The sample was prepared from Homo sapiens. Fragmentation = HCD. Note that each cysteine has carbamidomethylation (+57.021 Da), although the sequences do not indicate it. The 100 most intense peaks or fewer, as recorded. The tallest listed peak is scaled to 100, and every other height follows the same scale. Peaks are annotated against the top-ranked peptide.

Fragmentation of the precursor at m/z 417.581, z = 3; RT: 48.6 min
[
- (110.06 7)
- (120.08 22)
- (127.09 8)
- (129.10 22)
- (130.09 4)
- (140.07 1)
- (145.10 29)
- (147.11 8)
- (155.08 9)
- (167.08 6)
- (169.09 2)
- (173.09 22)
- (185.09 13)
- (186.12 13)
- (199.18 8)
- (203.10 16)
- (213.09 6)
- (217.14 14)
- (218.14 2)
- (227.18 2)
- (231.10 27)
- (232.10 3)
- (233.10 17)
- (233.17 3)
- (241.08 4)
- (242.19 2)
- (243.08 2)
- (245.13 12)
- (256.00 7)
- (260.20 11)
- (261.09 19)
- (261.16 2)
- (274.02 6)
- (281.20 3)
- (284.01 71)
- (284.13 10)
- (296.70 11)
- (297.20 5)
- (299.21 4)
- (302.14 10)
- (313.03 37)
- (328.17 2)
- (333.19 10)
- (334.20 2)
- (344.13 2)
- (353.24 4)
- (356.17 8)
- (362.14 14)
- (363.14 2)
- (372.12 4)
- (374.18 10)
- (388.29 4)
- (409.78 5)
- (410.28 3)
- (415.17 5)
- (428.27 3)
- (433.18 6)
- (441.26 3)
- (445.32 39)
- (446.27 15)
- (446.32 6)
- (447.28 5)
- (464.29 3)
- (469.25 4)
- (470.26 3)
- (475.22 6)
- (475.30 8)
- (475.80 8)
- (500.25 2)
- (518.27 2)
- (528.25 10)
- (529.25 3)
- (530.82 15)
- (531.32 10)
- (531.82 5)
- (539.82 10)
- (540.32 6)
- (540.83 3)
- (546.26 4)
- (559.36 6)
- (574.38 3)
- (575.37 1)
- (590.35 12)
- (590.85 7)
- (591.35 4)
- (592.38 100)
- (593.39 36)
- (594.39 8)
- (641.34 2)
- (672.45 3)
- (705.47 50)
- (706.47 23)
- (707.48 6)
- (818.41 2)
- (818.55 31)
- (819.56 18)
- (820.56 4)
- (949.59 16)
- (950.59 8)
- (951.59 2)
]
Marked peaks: y2+ at 260.20 | y3+ at 388.29 | y4+ at 445.32 | y5+ at 592.38 | y5++ at 296.70 | y6+ at 705.47 | y6++ at 353.24 | y7+ at 818.55 | y7++ at 409.78 | y8+ at 949.59 | y8++ at 475.30 | y9++ at 539.82 | y10++ at 590.35 | b2+ at 173.09 | b3+ at 302.14 | b4+ at 433.18 | b5+ at 546.26 | y2-H2O+ at 242.19 | y9-H2O++ at 530.82 | b2-H2O+ at 155.08 | b3-H2O+ at 284.13 | b4-H2O+ at 415.17 | b5-H2O+ at 528.25 | b6-H2O+ at 641.34 | a2+ at 145.10 | a5+ at 518.27 | GK internal at 186.12 | LI-CO internal at 199.18 | TE-CO internal at 203.10 | TE-H2O internal at 213.09 | ML-CO internal at 217.14 | LI internal at 227.18 | TE internal at 231.10 | EM-CO internal at 233.10 | IF-CO internal at 233.17 | EM-H2O internal at 243.08 | ML internal at 245.13 | EM internal at 261.09 | IF internal at 261.16 | FGK internal at 333.19 | TEM-H2O internal at 344.13 | EML-H2O internal at 356.17 | TEM internal at 362.14 | EML internal at 374.18 | TEML internal at 475.22 | Imm-F at 120.08 | ML-CO internal iso1 at 218.14 | TE internal iso1 at 232.10 | y5++ iso1 at 297.20 | FGK internal iso1 at 334.20 | TEM internal iso1 at 363.14 | y7++ iso1 at 410.28 | y8++ iso1 at 475.80 | b5-H2O+ iso1 at 529.25 | y9-H2O++ iso1 at 531.32 | y9-H2O++ iso2 at 531.82 | y9++ iso1 at 540.32 | y9++ iso2 at 540.83 | y10++ iso1 at 590.85 | y10++ iso2 at 591.35 | y5+ iso1 at 593.39 | y5+ iso2 at 594.39 | y6+ iso1 at 706.47 | y6+ iso2 at 707.48 | y7+ iso1 at 819.56 | y7+ iso2 at 820.56 | y8+ iso1 at 950.59 | y8+ iso2 at 951.59
Putative peptide: ATEMLIFGKKL
Confidence: 99%
Alternative assignments: nothing close
Share of listed intensity explained: 75%
Backbone bonds with an ion: 9 of 10
Neutral mass: 1249.721 Da
Stretches of unproven order: K10-L11